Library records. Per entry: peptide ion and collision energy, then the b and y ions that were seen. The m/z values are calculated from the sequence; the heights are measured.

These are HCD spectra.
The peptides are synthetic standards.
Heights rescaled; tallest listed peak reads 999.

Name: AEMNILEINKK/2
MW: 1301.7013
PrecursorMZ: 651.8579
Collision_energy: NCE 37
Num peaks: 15
147.113 555 y1
201.087 999 b2
275.208 207 y2
332.127 99 b3
389.251 395 y3
446.170 161 b4
486.298 26 y8 2+
502.335 308 y4
551.818 38 y9 2+
559.254 91 b5
631.377 341 y5
744.461 731 y6
857.545 202 y7
971.588 233 y8
1102.629 136 y9

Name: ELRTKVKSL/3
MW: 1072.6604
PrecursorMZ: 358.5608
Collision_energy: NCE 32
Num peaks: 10
132.102 952 y1
219.134 584 y2
347.229 932 y3
416.274 297 y7 2+
428.274 421 b7 2+
446.297 491 y4
471.790 999 b8 2+
472.816 386 y8 2+
628.378 468 b5
727.446 629 b6

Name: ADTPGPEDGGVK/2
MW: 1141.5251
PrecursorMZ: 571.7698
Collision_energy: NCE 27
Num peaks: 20
147.113 18 y1
187.071 76 b2
246.181 1 y2
288.119 97 b3
303.203 2 y3
351.177 36 y7 2+
360.224 45 y4
379.688 17 y8 2+
385.172 2 b4
428.214 999 y9 2+
442.193 7 b5
475.251 19 y5
478.738 272 y10 2+
604.294 6 y6
701.346 121 y7
758.368 172 y8
855.421 392 y9
956.468 19 y10
996.427 2 b11
1071.495 3 y11

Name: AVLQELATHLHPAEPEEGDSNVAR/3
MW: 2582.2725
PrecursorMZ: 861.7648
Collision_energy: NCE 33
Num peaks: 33
171.113 774 b2
175.119 342 y1
246.156 48 y2
284.197 208 b3
412.255 85 b4
459.267 36 y4
537.247 319 y10 2+
541.298 131 b5
546.299 523 y5
607.338 62 b11 2+
661.326 73 y6
685.813 298 y13 2+
718.348 341 y7
754.342 260 y14 2+
810.884 79 y15 2+
847.390 217 y8
879.414 154 y16 2+
929.938 130 y17 2+
963.526 62 b9
965.456 304 y18 2+
976.433 128 y9
1021.998 204 y19 2+
1073.486 999 y10
1076.610 110 b10
1086.519 340 y20 2+
1150.549 294 y21 2+
1202.528 161 y11
1207.091 156 y22 2+
1213.669 103 b11
1273.566 146 y12
1370.618 900 y13
1507.677 182 y14
1620.761 71 y15

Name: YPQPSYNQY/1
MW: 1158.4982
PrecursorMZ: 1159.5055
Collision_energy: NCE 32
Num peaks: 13
182.081 15 y1
261.123 201 b2
310.140 123 y2
389.182 303 b3
424.183 134 y3
486.235 71 b4
587.246 58 y4
674.278 17 y5
771.331 999 y6
850.373 110 b7
899.389 44 y7
978.432 67 b8
996.442 137 y8

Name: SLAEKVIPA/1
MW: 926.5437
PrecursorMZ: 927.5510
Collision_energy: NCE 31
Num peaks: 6
201.123 51 b2
272.160 107 b3
401.203 272 b4
529.298 235 b5
628.366 999 b6
741.451 759 b7

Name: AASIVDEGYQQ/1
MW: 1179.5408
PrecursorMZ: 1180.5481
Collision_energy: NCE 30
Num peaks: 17
143.081 93 b2
147.076 173 y1
230.114 618 b3
275.135 999 y2
343.198 973 b4
438.198 230 y3
442.266 432 b5
495.220 175 y4
557.293 303 b6
624.262 171 y5
686.336 135 b7
739.289 163 y6
743.357 323 b8
838.358 98 y7
906.420 135 b9
951.442 19 y8
1034.479 45 b10

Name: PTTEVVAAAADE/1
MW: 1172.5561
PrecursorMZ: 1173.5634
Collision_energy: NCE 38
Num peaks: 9
148.060 20 y1
199.108 250 b2
263.087 41 y2
300.155 189 b3
429.198 999 b4
528.266 412 b5
627.335 82 b6
698.372 39 b7
769.409 18 b8

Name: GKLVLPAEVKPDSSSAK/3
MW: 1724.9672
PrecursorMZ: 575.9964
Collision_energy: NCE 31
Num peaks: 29
147.113 75 y1
186.124 330 b2
218.150 27 y2
299.208 131 b3
305.182 15 y3
346.167 24 y7 2+
398.276 79 b4
410.214 27 y8 2+
459.748 18 y9 2+
479.246 88 y5
511.360 81 b5
524.269 30 y10 2+
559.788 53 y11 2+
594.273 18 y6
608.314 999 y12 2+
624.372 9 b12 2+
664.856 381 y13 2+
679.450 8 b7
691.326 443 y7
714.391 156 y14 2+
770.933 193 y15 2+
808.493 41 b8
819.421 114 y8
907.561 33 b9
918.489 62 y9
1047.532 46 y10
1118.569 40 y11
1215.622 158 y12
1328.706 20 y13

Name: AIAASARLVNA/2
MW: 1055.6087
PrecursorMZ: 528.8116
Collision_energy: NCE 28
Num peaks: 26
185.128 619 b2
204.098 233 y2
256.166 330 b3
303.166 22 y3
321.190 17 b7 2+
327.203 75 b4
365.714 10 y7 2+
377.732 22 b8 2+
401.233 8 y8 2+
414.235 25 b5
416.250 8 y4
427.266 8 b9 2+
436.751 35 y9 2+
484.288 21 b10 2+
485.272 10 b6
493.293 14 y10 2+
572.352 42 y5
641.373 56 b7
643.389 111 y6
730.421 358 y7
754.457 67 b8
801.458 340 y8
853.525 238 b9
872.495 999 y9
967.568 6 b10
985.579 4 y10

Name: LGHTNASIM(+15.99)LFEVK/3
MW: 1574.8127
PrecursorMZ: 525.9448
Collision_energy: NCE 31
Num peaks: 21
147.113 265 y1
171.113 18 b2
246.181 531 y2
308.172 131 b3
341.169 99 b7 2+
375.224 249 y3
391.709 38 y6 2+
397.711 70 b8 2+
409.219 76 b4
448.252 112 y7 2+
471.229 112 b9 2+
522.292 672 y4
594.299 346 b6
635.376 863 y5
681.331 762 b7
782.412 999 y6
794.416 286 b8
895.496 146 y7
941.451 107 b9
982.528 35 y8
1054.535 28 b10

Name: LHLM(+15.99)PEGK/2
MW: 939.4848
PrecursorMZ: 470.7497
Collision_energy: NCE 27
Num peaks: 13
147.113 52 y1
204.134 281 y2
251.150 806 b2
333.177 25 y3
364.234 171 b3
414.208 999 y7 2+
430.230 344 y4
511.270 118 b4
577.265 134 y5
690.349 696 y6
737.365 105 b6
794.387 25 b7
827.408 53 y7

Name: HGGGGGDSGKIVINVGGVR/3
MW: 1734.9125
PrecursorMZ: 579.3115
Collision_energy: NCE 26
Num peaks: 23
175.119 184 y1
195.088 198 b2
388.230 122 y4
405.678 217 b10 2+
462.220 815 b11 2+
487.299 116 y5
511.754 759 b12 2+
527.840 66 y10 2+
538.200 473 b7
568.296 229 b13 2+
599.867 522 y12 2+
601.342 546 y6
625.232 169 b8
674.852 106 b15 2+
682.254 491 b9
714.426 892 y7
742.913 78 y16 2+
771.423 390 y17 2+
799.934 834 y18 2+
810.349 289 b10
813.494 999 y8
926.578 573 y9
1022.501 71 b12